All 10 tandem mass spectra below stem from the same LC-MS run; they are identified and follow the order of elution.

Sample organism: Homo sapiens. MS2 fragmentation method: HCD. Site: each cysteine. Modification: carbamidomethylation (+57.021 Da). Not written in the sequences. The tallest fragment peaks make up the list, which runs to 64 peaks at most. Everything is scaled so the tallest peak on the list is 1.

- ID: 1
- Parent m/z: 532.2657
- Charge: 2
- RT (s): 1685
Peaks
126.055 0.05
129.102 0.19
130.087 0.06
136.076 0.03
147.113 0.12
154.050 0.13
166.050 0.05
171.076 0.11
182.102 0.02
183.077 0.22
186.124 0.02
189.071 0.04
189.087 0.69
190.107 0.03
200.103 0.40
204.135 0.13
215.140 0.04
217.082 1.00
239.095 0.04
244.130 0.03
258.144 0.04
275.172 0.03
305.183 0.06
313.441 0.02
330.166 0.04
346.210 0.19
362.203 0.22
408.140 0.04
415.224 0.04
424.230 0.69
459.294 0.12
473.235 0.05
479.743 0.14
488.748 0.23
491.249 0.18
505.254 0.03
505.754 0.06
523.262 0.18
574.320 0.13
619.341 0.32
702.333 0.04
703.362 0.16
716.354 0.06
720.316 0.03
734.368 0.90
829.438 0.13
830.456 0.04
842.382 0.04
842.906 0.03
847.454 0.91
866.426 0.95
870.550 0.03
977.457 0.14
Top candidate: SEIDKEGTGK (prob. 99%)
Modifications: none
Theoretical neutral mass: 1062.5193 Da
Intensity explained: 67%
Organism: Homo sapiens
Peaks accounted for:
147.113  y1
204.135  y2
305.183  y3
362.203  y4
491.249  y5
619.341  y6
734.368  y7
847.454  y8
424.230  y8^2+
488.748  y9^2+
217.082  b2
330.166  b3
702.333  b6
129.102  y1-18
130.087  y1-17
186.124  y2-18
473.235  y5-18
716.354  y7-18
829.438  y8-18
415.224  y8-18^2+
479.743  y9-18^2+
189.087  a2
523.262  prec-18^2+
244.130  internal DK
258.144  internal KE

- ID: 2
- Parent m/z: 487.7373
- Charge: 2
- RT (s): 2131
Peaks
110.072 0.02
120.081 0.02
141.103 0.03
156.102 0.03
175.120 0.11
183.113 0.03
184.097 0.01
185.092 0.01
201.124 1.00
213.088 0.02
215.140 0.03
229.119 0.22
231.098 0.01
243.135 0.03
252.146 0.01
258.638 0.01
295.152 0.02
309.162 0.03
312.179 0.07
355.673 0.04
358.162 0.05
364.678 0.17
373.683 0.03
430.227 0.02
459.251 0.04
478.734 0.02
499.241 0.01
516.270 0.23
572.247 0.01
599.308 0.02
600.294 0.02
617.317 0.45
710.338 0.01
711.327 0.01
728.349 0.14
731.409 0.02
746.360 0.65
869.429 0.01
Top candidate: DIETGFHR (prob. 99%)
Modifications: none
Theoretical neutral mass: 973.4617 Da
Intensity explained: 94%
Organism: Homo sapiens
Peaks accounted for:
175.120  y1
312.179  y2
459.251  y3
516.270  y4
258.638  y4^2+
617.317  y5
309.162  y5^2+
746.360  y6
373.683  y6^2+
430.227  y7^2+
229.119  b2
358.162  b3
295.152  y2-17
499.241  y4-17
599.308  y5-18
600.294  y5-17
728.349  y6-18
364.678  y6-18^2+
201.124  a2
478.734  prec-18^2+
213.088  internal ET-18
215.140  internal IE-28
231.098  internal ET
243.135  internal IE
110.072  H immonium
120.081  F immonium

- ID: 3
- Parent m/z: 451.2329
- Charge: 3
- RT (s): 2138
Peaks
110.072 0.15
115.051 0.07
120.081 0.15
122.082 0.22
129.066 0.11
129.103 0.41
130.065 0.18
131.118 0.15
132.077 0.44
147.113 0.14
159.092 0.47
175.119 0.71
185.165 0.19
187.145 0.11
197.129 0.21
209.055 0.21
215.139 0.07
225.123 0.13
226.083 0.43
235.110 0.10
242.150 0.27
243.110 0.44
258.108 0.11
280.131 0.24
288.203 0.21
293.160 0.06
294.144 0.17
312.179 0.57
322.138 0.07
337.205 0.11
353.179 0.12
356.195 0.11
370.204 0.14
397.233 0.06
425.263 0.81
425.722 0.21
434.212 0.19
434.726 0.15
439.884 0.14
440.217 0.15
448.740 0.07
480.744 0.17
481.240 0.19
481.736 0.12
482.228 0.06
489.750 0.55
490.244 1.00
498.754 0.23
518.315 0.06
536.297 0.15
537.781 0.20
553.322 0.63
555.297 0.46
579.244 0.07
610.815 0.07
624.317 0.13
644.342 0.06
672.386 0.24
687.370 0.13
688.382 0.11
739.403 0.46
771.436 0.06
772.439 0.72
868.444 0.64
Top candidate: NQLQEWQLHR (prob. 99%)
Modifications: none
Theoretical neutral mass: 1350.6793 Da
Intensity explained: 56%
Organism: Homo sapiens
Peaks accounted for:
175.119  y1
312.179  y2
425.263  y3
553.322  y4
739.403  y5
370.204  y5^2+
868.444  y6
434.726  y6^2+
498.754  y7^2+
555.297  y8^2+
243.110  b2
356.195  b3
536.297  y4-17
425.722  y6-18^2+
489.750  y7-18^2+
490.244  y7-17^2+
610.815  y9-17^2+
226.083  b2-17
242.150  internal QL
258.108  internal QE
110.072  H immonium
159.092  W immonium

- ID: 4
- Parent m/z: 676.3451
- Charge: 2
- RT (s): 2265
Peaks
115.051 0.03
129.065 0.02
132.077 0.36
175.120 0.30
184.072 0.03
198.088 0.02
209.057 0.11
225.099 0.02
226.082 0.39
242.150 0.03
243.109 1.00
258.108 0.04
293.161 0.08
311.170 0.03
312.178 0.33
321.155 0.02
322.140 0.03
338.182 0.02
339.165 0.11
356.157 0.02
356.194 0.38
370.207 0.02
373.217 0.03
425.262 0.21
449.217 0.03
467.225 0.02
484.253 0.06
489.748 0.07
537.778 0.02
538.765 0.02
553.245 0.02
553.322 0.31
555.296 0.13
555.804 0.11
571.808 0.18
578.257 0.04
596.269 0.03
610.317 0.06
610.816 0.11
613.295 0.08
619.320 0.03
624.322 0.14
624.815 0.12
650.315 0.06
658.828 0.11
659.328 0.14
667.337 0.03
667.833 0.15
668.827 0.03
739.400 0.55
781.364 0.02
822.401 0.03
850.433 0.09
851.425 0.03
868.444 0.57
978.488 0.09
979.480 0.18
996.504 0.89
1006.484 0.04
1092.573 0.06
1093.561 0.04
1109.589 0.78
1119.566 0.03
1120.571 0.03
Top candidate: NQLQEWQLHR (prob. 99%)
Modifications: none
Theoretical neutral mass: 1350.6793 Da
Intensity explained: 78%
Organism: Homo sapiens
Peaks accounted for:
175.120  y1
312.178  y2
425.262  y3
553.322  y4
739.400  y5
370.207  y5^2+
868.444  y6
996.504  y7
1109.589  y8
555.296  y8^2+
619.320  y9^2+
243.109  b2
356.194  b3
484.253  b4
613.295  b5
850.433  y6-18
851.425  y6-17
978.488  y7-18
979.480  y7-17
489.748  y7-18^2+
610.317  y9-18^2+
610.816  y9-17^2+
225.099  b2-18
226.082  b2-17
338.182  b3-18
339.165  b3-17
467.225  b4-17
596.269  b5-17
781.364  b6-18
667.337  prec-18^2+
667.833  prec-17^2+
242.150  internal QL
258.108  internal QE

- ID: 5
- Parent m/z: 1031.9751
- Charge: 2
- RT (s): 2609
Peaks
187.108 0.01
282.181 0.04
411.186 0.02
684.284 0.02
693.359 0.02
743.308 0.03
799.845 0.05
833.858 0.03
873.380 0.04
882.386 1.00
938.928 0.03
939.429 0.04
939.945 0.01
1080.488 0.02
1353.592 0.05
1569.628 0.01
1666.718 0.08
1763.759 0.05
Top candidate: VSLPPSEGTDEEEERELF (prob. 90%)
Modifications: none
Theoretical neutral mass: 2061.9379 Da
Intensity explained: 92%
Organism: Homo sapiens
Peaks accounted for:
693.359  y5
1080.488  y8
1353.592  y11
1666.718  y14
833.858  y14^2+
1763.759  y15
882.386  y15^2+
938.928  y16^2+
187.108  b2
873.380  y15-18^2+
282.181  b3-18
411.186  internal PPSE
939.429  y16^2+ iso1

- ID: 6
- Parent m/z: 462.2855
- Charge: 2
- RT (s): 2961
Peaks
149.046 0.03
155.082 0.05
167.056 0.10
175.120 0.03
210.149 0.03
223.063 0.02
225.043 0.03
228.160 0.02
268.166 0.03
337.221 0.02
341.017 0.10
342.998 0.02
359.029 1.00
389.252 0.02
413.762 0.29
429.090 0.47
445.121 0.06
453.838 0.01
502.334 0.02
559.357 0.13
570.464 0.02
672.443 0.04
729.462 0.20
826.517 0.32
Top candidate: PPGIGLLTR (prob. 99%)
Modifications: none
Theoretical neutral mass: 922.5600 Da
Intensity explained: 35%
Organism: Homo sapiens
Peaks accounted for:
175.120  y1
389.252  y3
502.334  y4
559.357  y5
672.443  y6
729.462  y7
826.517  y8
413.762  y8^2+
268.166  internal PGI

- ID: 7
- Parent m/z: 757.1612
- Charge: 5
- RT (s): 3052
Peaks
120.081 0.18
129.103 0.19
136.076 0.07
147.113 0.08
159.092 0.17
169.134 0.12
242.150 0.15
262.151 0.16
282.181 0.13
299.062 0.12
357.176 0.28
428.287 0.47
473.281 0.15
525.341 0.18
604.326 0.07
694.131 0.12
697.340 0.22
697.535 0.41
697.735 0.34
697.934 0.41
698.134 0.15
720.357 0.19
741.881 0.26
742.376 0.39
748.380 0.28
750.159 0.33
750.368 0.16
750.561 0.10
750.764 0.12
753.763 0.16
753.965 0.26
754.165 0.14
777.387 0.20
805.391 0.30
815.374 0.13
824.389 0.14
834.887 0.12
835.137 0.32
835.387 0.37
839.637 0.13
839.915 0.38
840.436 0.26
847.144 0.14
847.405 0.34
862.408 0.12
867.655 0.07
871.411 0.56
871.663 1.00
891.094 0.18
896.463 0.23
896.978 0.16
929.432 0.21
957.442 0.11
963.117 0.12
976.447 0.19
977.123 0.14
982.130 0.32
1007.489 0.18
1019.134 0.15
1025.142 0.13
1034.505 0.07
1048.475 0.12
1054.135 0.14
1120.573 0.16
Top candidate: KVSLPPSEGTDEEEERELFGLQFMHTYIQESR (prob. 90%)
Modifications: none
Theoretical neutral mass: 3780.7941 Da
Intensity explained: 26%
Organism: Homo sapiens
Peaks accounted for:
262.151  y2
896.463  y7
805.391  y13^2+
891.094  y21^3+
929.432  y22^3+
963.117  y23^3+
982.130  y24^3+
1025.142  y25^3+
1054.135  y26^3+
428.287  b4
525.341  b5
824.389  b22^3+
777.387  y6-18
753.763  prec-17^5+
120.081  F immonium
136.076  Y immonium
753.965  prec-17^5+ iso1
754.165  prec-17^5+ iso2

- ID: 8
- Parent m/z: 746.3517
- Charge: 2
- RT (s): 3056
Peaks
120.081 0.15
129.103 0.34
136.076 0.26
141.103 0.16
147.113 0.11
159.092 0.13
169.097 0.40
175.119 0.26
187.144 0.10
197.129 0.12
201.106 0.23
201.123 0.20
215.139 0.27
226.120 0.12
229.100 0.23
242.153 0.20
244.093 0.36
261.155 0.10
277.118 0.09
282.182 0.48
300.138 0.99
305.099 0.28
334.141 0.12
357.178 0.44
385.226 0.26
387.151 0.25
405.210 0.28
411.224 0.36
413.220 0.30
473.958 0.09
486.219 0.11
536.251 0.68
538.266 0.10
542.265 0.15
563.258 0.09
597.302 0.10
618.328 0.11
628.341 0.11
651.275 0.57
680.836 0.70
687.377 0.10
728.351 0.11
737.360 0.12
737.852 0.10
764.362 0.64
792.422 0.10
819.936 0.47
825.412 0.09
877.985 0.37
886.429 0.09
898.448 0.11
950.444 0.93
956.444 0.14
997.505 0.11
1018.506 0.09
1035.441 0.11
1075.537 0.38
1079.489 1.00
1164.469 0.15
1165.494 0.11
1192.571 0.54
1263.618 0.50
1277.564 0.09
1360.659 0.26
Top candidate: MPALEWLDMGSNK (prob. 99%)
Modifications: none
Theoretical neutral mass: 1490.6898 Da
Intensity explained: 64%
Organism: Homo sapiens
Peaks accounted for:
147.113  y1
261.155  y2
405.210  y4
536.251  y5
651.275  y6
764.362  y7
950.444  y8
1079.489  y9
1192.571  y10
1263.618  y11
1360.659  y12
680.836  y12^2+
229.100  b2
300.138  b3
413.220  b4
542.265  b5
728.351  b6
956.444  b8
129.103  y1-18
201.106  a2
385.226  a4
737.360  prec-18^2+
737.852  prec-17^2+
141.103  internal PA-28
169.097  internal PA
282.182  internal PAL
411.224  internal PALE
597.302  internal PALEW
159.092  W immonium

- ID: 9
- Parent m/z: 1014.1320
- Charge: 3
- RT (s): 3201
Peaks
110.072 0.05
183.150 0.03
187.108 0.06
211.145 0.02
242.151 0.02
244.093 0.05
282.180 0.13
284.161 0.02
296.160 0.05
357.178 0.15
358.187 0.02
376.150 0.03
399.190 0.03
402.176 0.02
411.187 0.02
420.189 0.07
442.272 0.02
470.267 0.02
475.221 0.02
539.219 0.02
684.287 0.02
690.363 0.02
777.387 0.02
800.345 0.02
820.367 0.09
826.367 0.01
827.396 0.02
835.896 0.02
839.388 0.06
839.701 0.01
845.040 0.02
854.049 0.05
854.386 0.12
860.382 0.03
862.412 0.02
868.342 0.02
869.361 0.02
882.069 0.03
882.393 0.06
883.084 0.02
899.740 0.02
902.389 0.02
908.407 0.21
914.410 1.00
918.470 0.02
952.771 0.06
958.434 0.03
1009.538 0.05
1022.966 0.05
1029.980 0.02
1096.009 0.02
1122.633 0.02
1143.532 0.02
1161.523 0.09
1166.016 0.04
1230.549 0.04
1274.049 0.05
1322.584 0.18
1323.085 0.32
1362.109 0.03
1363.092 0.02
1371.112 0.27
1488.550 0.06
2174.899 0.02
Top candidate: VSLPPSEGTDEEEERELFGLQFMHTY (prob. 90%)
Modifications: none
Theoretical neutral mass: 3039.3808 Da
Intensity explained: 58%
Organism: Homo sapiens
Peaks accounted for:
420.189  y3
826.367  y6
1143.532  y9
835.896  y13^2+
1166.016  y19^2+
1230.549  y20^2+
1274.049  y21^2+
1322.584  y22^2+
1371.112  y23^2+
914.410  y23^3+
187.108  b2
1022.966  b18^2+
402.176  y3-18
827.396  y13-17^2+
1362.109  y23-18^2+
282.180  b3-18
411.187  internal PPSE
110.072  H immonium
1323.085  y22^2+ iso1

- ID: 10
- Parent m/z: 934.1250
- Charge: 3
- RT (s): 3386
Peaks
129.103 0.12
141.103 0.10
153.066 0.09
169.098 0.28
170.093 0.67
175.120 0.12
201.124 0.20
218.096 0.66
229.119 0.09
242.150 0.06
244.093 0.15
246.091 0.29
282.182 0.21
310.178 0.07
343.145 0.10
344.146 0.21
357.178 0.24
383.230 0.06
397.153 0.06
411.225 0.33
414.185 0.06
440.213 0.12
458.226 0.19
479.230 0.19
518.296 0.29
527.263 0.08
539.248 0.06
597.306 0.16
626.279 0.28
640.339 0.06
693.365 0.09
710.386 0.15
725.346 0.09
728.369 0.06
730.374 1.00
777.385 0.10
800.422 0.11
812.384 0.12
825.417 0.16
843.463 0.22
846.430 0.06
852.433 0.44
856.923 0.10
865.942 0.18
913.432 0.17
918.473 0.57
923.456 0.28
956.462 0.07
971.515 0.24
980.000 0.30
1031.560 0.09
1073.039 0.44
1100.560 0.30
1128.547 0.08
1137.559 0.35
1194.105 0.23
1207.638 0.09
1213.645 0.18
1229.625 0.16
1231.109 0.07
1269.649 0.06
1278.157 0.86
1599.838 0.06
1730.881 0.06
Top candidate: NMPALEWLDMGSNKLEQLPDTIER (prob. 99%)
Modifications: none
Theoretical neutral mass: 2799.3572 Da
Intensity explained: 68%
Organism: Homo sapiens
Peaks accounted for:
175.120  y1
518.296  y4
730.374  y6
843.463  y7
971.515  y8
1100.560  y9
1213.645  y10
1599.838  y14
800.422  y14^2+
1730.881  y15
865.942  y15^2+
923.456  y16^2+
980.000  y17^2+
1073.039  y18^2+
1137.559  y19^2+
1194.105  y20^2+
1229.625  y21^2+
1278.157  y22^2+
852.433  y22^3+
246.091  b2
343.145  b3
414.185  b4
527.263  b5
357.178  y6-17^2+
1128.547  y19-18^2+
397.153  b4-17
218.096  a2
141.103  internal PA-28
169.098  internal PA
201.124  internal LD-28
229.119  internal LD
242.150  internal QL
282.182  internal PAL
411.225  internal PALE
597.306  internal PALEW
710.386  internal PALEWL